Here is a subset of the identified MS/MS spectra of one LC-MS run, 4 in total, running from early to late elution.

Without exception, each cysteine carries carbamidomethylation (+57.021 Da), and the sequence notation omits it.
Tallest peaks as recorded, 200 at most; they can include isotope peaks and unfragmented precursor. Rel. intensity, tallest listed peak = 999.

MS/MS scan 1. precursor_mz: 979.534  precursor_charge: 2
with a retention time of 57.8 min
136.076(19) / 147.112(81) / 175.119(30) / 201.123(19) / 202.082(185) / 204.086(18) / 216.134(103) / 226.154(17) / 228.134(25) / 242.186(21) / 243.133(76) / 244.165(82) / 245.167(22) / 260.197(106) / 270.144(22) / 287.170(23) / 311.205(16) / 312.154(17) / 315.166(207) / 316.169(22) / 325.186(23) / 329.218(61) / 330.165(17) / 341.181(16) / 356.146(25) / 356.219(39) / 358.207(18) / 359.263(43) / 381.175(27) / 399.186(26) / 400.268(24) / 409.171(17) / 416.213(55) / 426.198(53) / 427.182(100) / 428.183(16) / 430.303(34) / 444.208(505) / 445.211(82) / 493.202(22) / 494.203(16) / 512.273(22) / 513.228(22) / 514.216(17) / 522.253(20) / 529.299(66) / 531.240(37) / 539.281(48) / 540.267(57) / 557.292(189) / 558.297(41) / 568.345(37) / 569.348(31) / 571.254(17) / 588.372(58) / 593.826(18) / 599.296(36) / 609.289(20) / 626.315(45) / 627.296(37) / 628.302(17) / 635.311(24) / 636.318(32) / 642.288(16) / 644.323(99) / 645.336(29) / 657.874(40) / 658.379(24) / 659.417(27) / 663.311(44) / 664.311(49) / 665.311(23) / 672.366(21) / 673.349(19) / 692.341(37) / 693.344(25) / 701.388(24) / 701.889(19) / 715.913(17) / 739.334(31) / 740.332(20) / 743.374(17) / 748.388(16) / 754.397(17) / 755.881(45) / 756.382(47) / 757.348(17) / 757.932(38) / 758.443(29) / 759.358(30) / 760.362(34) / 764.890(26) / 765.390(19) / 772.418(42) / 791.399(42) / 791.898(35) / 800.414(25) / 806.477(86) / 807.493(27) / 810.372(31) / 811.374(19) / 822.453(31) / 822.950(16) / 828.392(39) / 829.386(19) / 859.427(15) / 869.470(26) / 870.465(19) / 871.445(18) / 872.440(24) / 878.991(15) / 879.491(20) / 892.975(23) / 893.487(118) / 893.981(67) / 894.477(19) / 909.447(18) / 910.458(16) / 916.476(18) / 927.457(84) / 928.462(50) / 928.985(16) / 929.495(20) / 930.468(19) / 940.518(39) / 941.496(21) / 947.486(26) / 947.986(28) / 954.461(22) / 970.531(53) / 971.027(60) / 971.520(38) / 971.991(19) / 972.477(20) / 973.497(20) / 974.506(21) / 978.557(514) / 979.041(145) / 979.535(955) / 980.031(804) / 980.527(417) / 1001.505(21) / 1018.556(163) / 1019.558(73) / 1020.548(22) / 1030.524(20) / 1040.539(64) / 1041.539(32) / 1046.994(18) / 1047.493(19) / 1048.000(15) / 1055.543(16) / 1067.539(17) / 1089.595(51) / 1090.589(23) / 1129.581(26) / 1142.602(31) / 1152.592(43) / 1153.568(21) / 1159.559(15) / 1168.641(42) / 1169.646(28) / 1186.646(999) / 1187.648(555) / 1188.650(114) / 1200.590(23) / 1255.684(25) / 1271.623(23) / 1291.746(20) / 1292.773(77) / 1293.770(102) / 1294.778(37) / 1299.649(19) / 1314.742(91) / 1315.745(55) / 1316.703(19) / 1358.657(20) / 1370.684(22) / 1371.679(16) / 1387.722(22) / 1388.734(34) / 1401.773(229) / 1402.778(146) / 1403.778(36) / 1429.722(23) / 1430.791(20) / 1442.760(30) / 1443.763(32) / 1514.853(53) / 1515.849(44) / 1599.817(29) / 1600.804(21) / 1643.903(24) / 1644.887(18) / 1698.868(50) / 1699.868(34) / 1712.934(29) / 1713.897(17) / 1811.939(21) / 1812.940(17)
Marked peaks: y1 147.112; y2 260.197; y3 359.263; y4 430.303; y6 588.372; y7 659.417; y8 806.477; y10 1018.556; y11 1089.595; y12 1186.646; y12 2+ 593.826; y13 1314.742; y13 2+ 657.874; y14 1401.773; y14 2+ 701.388; y15 1514.853; y15 2+ 757.932; y16 1643.903; y16 2+ 822.453; y17 2+ 878.991; b2 202.082; b3 315.166; b4 444.208; b5 557.292; b6 644.323; b7 772.418; b8 869.470; b9 940.518; b11 1152.592; b12 1299.649; b13 1370.684; b15 2+ 764.890; b16 1599.817; b16 2+ 800.414; b17 1698.868; b18 1811.939; y2-H2O 242.186; y12-H2O 1168.641; b4-H2O 426.198; b4-NH3 427.182; b5-H2O 539.281; b5-NH3 540.267; b6-H2O 626.315; b6-NH3 627.296; b10-NH3 1020.548; b15-H2O 2+ 755.881; b15-NH3 2+ 756.382; b16-H2O 2+ 791.399; a3 287.170; a4 416.213; a5 529.299; prec-H2O 2+ 970.531; prec 2+ 979.535; int IS 201.123; int SK 216.134; int KP 226.154; int NL 228.134; int LE 243.133; int ISK-H2O 311.205; int EIS-H2O 312.154; int ISK 329.218; int EIS 330.165; int LEI 356.219; int PAPD 381.175; b3 isotope 316.169; b4-NH3 isotope 428.183; b4 isotope 445.211; b5 isotope 558.297; b6-NH3 isotope 628.302; y13 2+ isotope 658.379; y14 2+ isotope 701.889; b15 2+ isotope 765.390; b16-H2O 2+ isotope 791.898; y16 2+ isotope 822.950; y17 2+ isotope 879.491; prec-H2O 2+ isotope 971.027; prec 2+ isotope 980.031; prec 2+ 2nd isotope 980.527; y10 isotope 1019.558; y11 isotope 1090.589; y12-H2O isotope 1169.646; y12 isotope 1187.648; y12 2nd isotope 1188.650; y13 isotope 1315.745; b13 isotope 1371.679; y14 isotope 1402.778; y14 2nd isotope 1403.778; y15 isotope 1515.849; b17 isotope 1699.868; b18 isotope 1812.940
Candidate sequences:
  SNLEISKPAPDFAGTAVIK (secure, 99%)
Stretches of unproven order: S1-N2, P10-D11, G14-T15

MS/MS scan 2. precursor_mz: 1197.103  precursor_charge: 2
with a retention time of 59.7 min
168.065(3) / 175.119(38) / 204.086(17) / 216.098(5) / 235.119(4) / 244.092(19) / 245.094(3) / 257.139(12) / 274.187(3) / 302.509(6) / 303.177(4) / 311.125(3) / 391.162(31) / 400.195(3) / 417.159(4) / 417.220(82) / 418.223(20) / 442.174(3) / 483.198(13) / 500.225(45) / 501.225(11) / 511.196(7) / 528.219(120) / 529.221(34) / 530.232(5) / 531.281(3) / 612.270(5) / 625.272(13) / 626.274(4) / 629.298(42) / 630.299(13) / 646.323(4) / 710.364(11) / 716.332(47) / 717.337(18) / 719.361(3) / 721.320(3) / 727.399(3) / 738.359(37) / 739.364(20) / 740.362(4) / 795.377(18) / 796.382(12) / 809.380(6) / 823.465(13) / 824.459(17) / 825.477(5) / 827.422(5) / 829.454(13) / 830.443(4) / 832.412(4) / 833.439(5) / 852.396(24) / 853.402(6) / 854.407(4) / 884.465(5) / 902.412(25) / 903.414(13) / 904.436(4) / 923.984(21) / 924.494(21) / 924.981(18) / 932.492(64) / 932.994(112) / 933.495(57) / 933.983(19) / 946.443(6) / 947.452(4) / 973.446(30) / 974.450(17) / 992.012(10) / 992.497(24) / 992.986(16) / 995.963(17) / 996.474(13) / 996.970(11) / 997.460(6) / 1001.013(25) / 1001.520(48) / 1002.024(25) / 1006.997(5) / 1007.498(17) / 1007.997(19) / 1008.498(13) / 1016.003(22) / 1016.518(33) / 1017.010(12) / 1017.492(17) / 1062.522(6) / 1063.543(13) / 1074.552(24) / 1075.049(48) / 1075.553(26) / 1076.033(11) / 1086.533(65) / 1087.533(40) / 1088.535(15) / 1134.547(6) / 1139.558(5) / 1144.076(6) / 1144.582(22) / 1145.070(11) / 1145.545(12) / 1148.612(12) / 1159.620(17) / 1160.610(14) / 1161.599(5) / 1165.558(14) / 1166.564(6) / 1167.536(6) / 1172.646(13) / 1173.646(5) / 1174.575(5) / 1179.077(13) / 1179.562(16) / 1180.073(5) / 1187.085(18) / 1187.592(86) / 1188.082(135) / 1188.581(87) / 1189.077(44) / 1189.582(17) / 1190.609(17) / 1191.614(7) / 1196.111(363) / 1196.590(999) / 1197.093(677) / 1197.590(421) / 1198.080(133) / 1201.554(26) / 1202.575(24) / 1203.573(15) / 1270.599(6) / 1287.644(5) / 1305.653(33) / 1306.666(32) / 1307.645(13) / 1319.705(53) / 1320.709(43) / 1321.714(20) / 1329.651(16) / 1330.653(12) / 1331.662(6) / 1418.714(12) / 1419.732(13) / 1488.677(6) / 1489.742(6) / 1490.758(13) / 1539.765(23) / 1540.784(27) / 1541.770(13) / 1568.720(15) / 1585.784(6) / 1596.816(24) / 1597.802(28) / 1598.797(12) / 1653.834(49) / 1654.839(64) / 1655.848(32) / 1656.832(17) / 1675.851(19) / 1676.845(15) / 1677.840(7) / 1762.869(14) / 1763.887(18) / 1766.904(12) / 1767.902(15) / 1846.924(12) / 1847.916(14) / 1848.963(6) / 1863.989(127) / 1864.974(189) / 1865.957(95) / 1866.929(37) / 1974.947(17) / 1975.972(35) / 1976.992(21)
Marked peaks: y1 175.119; y2 303.177; y3 417.220; y5 629.298; y6 716.332; y7 902.412; y8 973.446; y9 1086.533; y10 1201.554; y11 1329.651; y13 1539.765; y14 1596.816; y15 1653.834; y15 2+ 827.422; y16 1766.904; y17 1863.989; y17 2+ 932.492; y18 2+ 1001.013; y19 2+ 1074.552; b2 244.092; b3 391.162; b4 528.219; b5 625.272; b6 738.359; b7 795.377; b8 852.396; b10 1062.522; b11 1190.609; b12 1305.653; b15 1675.851; b16 1762.869; b18 1974.947; y3-NH3 400.195; y5-NH3 612.270; y17-NH3 1846.924; y17-NH3 2+ 923.984; y18-H2O 2+ 992.012; y18-NH3 2+ 992.497; b4-NH3 511.196; b6-NH3 721.320; b12-H2O 1287.644; a2 216.098; a4 500.225; a6 710.364; prec-H2O 2+ 1187.085; prec-NH3 2+ 1187.592; int HP 235.119; b2 isotope 245.094; y3 isotope 418.223; a4 isotope 501.225; b4 isotope 529.221; b5 isotope 626.274; y5 isotope 630.299; y6 isotope 717.337; b6 isotope 739.364; b6 2nd isotope 740.362; b7 isotope 796.382; b8 isotope 853.402; b8 2nd isotope 854.407; y7 isotope 903.414; y17-NH3 2+ isotope 924.494; y17 2+ isotope 932.994; y17 2+ 2nd isotope 933.495; y8 isotope 974.450; y18 2+ isotope 1001.520; y18 2+ 2nd isotope 1002.024; y19 2+ isotope 1075.049; y19 2+ 2nd isotope 1075.553; y9 isotope 1087.533; y9 2nd isotope 1088.535; b11 isotope 1191.614; b12 isotope 1306.666; y11 isotope 1330.653; y11 2nd isotope 1331.662; y15 isotope 1654.839; y15 2nd isotope 1655.848; b15 isotope 1676.845; b15 2nd isotope 1677.840; b16 isotope 1763.887; y16 isotope 1767.902; y17-NH3 isotope 1847.916
Candidate sequences:
  NEFHPIGGPIKDIAWSPDNQR with an M+2 precursor (secure, 99%)
Stretches of unproven order: N1-E2, P9-I10, P17-D18

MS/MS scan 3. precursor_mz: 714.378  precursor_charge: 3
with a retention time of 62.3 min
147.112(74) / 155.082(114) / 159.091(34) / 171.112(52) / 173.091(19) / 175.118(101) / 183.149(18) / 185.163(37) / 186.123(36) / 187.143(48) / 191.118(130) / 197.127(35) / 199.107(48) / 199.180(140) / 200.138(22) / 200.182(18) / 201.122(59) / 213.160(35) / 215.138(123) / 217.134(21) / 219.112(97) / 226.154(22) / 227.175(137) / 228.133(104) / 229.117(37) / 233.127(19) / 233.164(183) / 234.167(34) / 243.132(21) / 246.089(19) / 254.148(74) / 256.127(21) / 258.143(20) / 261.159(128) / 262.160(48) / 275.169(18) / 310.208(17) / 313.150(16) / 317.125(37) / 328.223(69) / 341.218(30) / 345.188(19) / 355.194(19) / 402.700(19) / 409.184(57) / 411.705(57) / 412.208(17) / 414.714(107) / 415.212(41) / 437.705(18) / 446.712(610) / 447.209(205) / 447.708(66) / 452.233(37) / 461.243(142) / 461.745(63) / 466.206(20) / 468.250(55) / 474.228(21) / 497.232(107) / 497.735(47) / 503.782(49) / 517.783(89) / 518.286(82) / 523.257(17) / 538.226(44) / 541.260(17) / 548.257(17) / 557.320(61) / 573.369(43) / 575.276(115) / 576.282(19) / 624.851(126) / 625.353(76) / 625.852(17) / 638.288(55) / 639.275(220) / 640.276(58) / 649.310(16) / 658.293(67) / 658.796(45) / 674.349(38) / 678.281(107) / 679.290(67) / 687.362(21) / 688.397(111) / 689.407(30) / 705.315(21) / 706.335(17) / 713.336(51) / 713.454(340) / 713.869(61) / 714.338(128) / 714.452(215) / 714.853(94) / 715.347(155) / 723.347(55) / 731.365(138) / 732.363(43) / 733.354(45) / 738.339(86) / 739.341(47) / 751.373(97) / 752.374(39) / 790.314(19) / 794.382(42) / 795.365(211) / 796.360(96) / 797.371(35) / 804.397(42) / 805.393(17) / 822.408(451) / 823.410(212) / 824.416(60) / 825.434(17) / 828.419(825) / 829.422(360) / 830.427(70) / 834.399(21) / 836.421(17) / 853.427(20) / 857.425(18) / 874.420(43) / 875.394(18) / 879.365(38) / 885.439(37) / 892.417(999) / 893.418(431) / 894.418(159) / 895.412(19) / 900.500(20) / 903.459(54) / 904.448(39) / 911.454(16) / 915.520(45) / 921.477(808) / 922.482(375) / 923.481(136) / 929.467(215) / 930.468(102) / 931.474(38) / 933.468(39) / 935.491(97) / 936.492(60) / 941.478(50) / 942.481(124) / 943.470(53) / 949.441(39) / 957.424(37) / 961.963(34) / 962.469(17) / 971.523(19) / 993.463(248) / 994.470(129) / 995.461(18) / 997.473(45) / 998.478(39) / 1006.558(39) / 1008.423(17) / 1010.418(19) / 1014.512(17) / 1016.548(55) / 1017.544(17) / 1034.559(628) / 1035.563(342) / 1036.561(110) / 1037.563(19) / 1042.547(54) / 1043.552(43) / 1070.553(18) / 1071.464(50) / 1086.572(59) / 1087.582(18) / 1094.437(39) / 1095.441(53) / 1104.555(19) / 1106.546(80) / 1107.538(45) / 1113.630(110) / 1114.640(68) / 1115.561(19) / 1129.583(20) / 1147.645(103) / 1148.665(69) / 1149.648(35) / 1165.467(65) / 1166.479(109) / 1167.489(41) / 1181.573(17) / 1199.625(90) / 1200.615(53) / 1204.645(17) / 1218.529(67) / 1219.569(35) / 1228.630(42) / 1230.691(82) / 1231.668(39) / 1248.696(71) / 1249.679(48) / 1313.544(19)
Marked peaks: y1 175.118; y3 409.184; y4 538.226; y5 639.275; y6 738.339; y7 795.365; y8 892.417; y8 2+ 446.712; y9 993.463; y9 2+ 497.232; y10 1106.546; b3 258.143; b5 523.257; b6 638.288; b7 751.373; b8 822.408; b8 2+ 411.705; b9 921.477; b9 2+ 461.243; b10 1034.559; b10 2+ 517.783; b11 1147.645; b12 1248.696; b12 2+ 624.851; y3-CH4SO 345.188; y4-CH4SO 474.228; y5-CH4SO 575.276; y6-CH4SO 674.349; y7-CH4SO 731.365; y8-CH4SO 828.419; y8-NH3 875.394; y8-CH4SO 2+ 414.714; y8-H2O 2+ 437.705; y9-CH4SO 929.467; y10-CH4SO 1042.547; y17-NH3 2+ 933.468; b7-H2O 733.354; b8-H2O 804.397; b8-H2O 2+ 402.700; b9-H2O 903.459; b9-NH3 904.448; b9-H2O 2+ 452.233; b10-H2O 1016.548; b12-H2O 1230.691; b12-NH3 1231.668; a10 1006.558; prec 2+ 1070.553; int PG 155.082; int AV 171.112; int VL-CO 185.163; int IT-CO 187.143; int IT-H2O 197.127; int TP 199.107; int LI-CO 199.180; int VT 201.122; int VL 213.160; int IT 215.138; int LI 227.175; int DL 229.117; int PGV 254.148; int TPG 256.127; int LIT 328.223; int TPGV 355.194; int LI-CO isotope 200.182; b8 2+ isotope 412.208; y8-CH4SO 2+ isotope 415.212; y8 2+ isotope 447.209; y8 2+ 2nd isotope 447.708; b9 2+ isotope 461.745; y9 2+ isotope 497.735; b10 2+ isotope 518.286; y5-CH4SO isotope 576.282; b12 2+ isotope 625.353; b12 2+ 2nd isotope 625.852; y5 isotope 640.276; y7-CH4SO isotope 732.363; y6 isotope 739.341; b7 isotope 752.374; b8 isotope 823.410; b8 2nd isotope 824.416; y8-CH4SO isotope 829.422; y8-CH4SO 2nd isotope 830.427; y8 isotope 893.418; y8 2nd isotope 894.418; b9 isotope 922.482; b9 2nd isotope 923.481; y9-CH4SO isotope 930.468; y9-CH4SO 2nd isotope 931.474; y9 isotope 994.470; b10-H2O isotope 1017.544; b10 isotope 1035.563; b10 2nd isotope 1036.561; b10 3rd isotope 1037.563; y10-CH4SO isotope 1043.552
Candidate sequences:
  VGTQHDLAVLITPGVTESM(+15.99)R with an M+1 precursor (secure, 99%)
Stretches of unproven order: V1-T3, Q4-H5, S18-M19

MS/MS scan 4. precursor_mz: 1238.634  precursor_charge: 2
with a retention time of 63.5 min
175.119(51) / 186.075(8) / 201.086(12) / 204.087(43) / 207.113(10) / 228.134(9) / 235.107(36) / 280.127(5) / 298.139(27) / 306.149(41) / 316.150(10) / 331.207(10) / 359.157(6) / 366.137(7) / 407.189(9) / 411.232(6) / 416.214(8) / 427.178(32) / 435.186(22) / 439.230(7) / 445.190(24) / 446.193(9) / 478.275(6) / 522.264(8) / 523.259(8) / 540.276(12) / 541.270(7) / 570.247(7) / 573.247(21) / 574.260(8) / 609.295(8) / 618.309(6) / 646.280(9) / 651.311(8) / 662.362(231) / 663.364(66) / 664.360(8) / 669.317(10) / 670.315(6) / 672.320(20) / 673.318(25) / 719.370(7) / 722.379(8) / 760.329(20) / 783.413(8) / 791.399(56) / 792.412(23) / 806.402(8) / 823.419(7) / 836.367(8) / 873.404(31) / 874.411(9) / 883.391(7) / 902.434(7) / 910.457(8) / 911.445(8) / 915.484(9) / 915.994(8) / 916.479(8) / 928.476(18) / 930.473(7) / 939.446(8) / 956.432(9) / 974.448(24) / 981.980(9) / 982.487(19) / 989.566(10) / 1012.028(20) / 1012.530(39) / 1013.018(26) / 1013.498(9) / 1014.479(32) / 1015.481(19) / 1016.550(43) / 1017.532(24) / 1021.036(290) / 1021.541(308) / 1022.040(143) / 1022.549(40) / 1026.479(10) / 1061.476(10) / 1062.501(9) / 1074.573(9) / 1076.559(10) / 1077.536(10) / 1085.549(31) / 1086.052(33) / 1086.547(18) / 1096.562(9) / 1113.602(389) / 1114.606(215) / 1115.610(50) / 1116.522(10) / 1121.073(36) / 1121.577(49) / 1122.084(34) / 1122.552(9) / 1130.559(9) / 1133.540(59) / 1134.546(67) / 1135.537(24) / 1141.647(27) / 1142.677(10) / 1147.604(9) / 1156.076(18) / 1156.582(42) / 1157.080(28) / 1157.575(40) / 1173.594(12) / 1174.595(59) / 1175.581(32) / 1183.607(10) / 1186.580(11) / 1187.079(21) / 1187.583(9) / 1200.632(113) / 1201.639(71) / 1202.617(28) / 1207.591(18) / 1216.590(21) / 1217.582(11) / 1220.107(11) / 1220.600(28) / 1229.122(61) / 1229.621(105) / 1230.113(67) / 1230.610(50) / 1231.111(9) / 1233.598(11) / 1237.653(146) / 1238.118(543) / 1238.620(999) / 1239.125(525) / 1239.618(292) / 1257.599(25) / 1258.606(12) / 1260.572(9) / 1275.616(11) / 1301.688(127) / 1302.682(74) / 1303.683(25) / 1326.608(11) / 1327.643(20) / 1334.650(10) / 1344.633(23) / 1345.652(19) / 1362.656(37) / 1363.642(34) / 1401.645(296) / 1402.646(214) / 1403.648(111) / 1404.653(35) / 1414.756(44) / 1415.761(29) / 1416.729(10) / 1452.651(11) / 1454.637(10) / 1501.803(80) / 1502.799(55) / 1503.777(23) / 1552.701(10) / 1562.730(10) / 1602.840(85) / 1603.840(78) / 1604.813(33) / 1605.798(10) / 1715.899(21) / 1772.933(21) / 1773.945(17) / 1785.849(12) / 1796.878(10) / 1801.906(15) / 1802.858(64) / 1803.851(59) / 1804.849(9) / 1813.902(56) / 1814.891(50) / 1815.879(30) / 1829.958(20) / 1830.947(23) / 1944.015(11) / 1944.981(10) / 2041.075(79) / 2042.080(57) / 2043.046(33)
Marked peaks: y1 175.119; y3 331.207; y4 478.275; y6 662.362; y7 791.399; y9 1016.550; y10 1113.602; y11 1200.632; y12 1301.688; y13 1414.756; y14 1501.803; y15 1602.840; y16 1715.899; y17 1772.933; y18 1829.958; y18 2+ 915.484; y19 1944.015; y20 2041.075; y20 2+ 1021.036; y21 2+ 1085.549; y22 2+ 1121.073; y23 2+ 1156.582; b2 235.107; b3 306.149; b4 435.186; b6 646.280; b8 760.329; b9 873.404; b10 974.448; b11 1061.476; b12 1174.595; b13 1275.616; b14 1362.656; b18 1813.902; y10-NH3 1096.562; y11-NH3 1183.607; y20-H2O 2+ 1012.028; y20-NH3 2+ 1012.530; y21-H2O 2+ 1076.559; y23-H2O 2+ 1147.604; b10-H2O 956.432; b13-H2O 1257.599; b14-H2O 1344.633; b18-NH3 1796.878; a2 207.113; a4 407.189; a14 1334.650; prec-H2O 2+ 1229.122; prec-NH3 2+ 1229.621; prec 2+ 1238.118; int AE 201.086; int GGL 228.134; int AEP-H2O 280.127; int AEP 298.139; int PNGGL 439.230; int PNGGLT 540.276; y6 isotope 663.364; b9 isotope 874.411; y18 2+ isotope 915.994; y20 2+ isotope 1021.541; y20 2+ 2nd isotope 1022.040; y20 2+ 3rd isotope 1022.549; y21 2+ isotope 1086.052; y21 2+ 2nd isotope 1086.547; y10 isotope 1114.606; y10 2nd isotope 1115.610; y22 2+ isotope 1121.577; y22 2+ 2nd isotope 1122.084; y23 2+ isotope 1157.080; y23 2+ 2nd isotope 1157.575; y11 isotope 1201.639; prec-NH3 2+ isotope 1230.113; prec-NH3 2+ 2nd isotope 1230.610; prec-NH3 2+ 3rd isotope 1231.111; prec 2+ isotope 1238.620; prec 2+ 2nd isotope 1239.125; prec 2+ 3rd isotope 1239.618; b13-H2O isotope 1258.606; y12 isotope 1302.682; y12 2nd isotope 1303.683; y13 isotope 1415.761; y14 isotope 1502.799; y15 isotope 1603.840; y17 isotope 1773.945; b18 isotope 1814.891; b18 2nd isotope 1815.879; y18 isotope 1830.947; y20 isotope 2042.080
Candidate sequences:
  YAAEPNGGLTSLTSPPKEPSFGVR with an M+1 precursor (secure, 99%)
Stretches of unproven order: P16-K17, P19-S20, G22-V23

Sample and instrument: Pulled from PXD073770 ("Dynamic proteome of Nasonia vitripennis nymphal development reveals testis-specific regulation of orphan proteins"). The sample material stems from Nasonia vitripennis. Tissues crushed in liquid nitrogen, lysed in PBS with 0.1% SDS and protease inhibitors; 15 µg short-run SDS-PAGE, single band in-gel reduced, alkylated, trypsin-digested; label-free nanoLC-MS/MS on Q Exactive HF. Proteolysis was carried out with trypsin. MS/MS acquired on Q Exactive HF.